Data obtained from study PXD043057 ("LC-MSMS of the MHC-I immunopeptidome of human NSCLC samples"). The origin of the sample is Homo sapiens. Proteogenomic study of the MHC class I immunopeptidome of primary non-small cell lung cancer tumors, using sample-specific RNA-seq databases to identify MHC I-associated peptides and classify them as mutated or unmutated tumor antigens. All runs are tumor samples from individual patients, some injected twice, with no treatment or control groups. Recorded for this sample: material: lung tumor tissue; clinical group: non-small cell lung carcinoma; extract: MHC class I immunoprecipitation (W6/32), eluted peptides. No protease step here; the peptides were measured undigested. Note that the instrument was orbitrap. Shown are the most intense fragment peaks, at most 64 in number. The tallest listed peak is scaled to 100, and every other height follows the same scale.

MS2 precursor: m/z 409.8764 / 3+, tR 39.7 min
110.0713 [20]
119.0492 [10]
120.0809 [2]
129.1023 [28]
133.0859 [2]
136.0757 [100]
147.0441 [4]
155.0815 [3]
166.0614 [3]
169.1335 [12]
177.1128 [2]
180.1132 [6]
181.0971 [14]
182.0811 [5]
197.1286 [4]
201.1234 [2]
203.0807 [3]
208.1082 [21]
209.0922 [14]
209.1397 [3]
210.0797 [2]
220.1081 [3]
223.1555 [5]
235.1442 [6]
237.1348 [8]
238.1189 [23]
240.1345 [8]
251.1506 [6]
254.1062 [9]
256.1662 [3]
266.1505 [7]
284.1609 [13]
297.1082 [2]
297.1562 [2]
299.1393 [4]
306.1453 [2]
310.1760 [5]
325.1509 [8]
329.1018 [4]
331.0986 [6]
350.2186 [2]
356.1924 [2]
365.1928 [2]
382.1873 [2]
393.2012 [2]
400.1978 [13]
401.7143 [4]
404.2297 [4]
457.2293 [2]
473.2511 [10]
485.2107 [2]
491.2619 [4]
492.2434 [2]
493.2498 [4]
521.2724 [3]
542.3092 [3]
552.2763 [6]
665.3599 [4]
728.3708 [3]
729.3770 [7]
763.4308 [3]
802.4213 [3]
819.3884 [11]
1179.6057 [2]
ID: YYVHLGGQKY
Match probability: 0.99
Modifications: none; Molecular formula: C59H82N14O15; Intensity explained: 36%; Bonds covered: 5 of 9; Protein match: E3 ubiquitin-protein ligase RNF213 (RNF213, Q63HN8); Residues: 3119-3128; Protein's organism: Homo sapiens; Measured neutral mass: 1226.607 Da
Ions assigned:
110.0713	immonium H
136.0757	immonium Y
182.0811	y1
299.1393	a2
310.1760	y2
350.2186	VHL internal
356.1924	LGGQ internal
365.1928	HLGG internal
393.2012	y7-NH3++
400.1978	YVH internal
401.7143	y7++
552.2763	y5
665.3599	y6
802.4213	y7